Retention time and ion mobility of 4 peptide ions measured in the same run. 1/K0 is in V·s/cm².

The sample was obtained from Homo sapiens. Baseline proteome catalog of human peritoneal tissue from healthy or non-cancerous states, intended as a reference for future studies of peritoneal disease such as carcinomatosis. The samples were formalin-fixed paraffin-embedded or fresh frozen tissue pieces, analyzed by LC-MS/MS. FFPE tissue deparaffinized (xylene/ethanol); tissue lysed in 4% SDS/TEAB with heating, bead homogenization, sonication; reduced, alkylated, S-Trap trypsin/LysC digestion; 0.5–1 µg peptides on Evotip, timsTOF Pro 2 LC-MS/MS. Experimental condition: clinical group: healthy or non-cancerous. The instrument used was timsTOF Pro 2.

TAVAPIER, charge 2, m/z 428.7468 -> 1/K0 0.794, RT 23.8 min
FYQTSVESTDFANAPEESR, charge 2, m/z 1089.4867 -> 1/K0 1.215, RT 56.8 min
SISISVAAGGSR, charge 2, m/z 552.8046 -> 1/K0 0.854, RT 40.9 min
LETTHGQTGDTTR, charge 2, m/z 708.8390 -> 1/K0 0.978, RT 13.0 min